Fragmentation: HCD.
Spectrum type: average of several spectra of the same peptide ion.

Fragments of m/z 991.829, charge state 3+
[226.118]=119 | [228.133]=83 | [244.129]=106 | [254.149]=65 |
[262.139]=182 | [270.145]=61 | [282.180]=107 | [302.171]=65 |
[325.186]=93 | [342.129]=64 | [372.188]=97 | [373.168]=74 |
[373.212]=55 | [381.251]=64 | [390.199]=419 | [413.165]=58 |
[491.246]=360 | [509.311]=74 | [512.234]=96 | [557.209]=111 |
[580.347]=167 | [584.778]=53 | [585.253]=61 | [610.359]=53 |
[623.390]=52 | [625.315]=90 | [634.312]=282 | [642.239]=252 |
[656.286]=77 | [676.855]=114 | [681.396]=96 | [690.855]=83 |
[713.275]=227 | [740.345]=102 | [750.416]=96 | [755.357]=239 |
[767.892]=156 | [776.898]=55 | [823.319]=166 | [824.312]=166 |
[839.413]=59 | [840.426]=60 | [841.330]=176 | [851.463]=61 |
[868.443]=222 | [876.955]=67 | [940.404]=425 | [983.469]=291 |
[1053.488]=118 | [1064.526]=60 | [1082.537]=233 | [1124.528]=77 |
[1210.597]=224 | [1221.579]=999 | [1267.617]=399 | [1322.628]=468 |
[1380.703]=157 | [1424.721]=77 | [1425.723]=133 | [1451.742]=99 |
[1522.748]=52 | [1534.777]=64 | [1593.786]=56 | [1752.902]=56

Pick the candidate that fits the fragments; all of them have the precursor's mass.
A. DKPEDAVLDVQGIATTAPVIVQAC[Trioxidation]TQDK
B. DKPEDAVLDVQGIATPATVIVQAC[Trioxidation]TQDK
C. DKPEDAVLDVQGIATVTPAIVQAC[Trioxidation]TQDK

It's C: DKPEDAVLDVQGIATVTPAIVQAC[Trioxidation]TQDK. Matched b and y ion counts: 25 for A, 24 for B and 29 for C.

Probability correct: 0.99
Peaks accounted for: 226.118 = b(2)-H2O | 228.133 = int. VQ | 244.129 = b(2) | 262.139 = y(2) | 270.145 = int. TPA | 282.180 = int. PAI | 302.171 = int. TVT | 342.129 = int. PED | 372.188 = y(3)-H2O | 373.168 = y(3)-NH3 | 373.212 = int. ATVT | 381.251 = int. PAIV | 390.199 = y(3) | 413.165 = int. PEDA | 491.246 = y(4) | 509.311 = int. PAIVQ | 512.234 = int. PEDAV | 580.347 = int. PAIVQA | 585.253 = b(5) | 625.315 = int. PEDAVL | 634.312 = b(12)++ | 642.239 = y(5) | 656.286 = b(6) | 690.855 = b(13)++ | 713.275 = y(6) | 755.357 = b(7) | 767.892 = b(15)-H2O++ | 776.898 = b(15)++ | 823.319 = y(7)-H2O | 824.312 = y(7)-NH3 | 841.330 = y(7) | 868.443 = b(8) | 876.955 = b(17)++ | 940.404 = y(8) | 983.469 = b(9) | 1053.488 = y(9) | 1064.526 = b(10)-H2O | 1082.537 = b(10) | 1124.528 = y(10) | 1210.597 = b(11) | 1221.579 = y(11) | 1267.617 = b(12) | 1322.628 = y(12) | 1380.703 = b(13) | 1451.742 = b(14) | 1522.748 = y(14) | 1534.777 = b(15)-H2O | 1593.786 = y(15) | 1752.902 = b(17)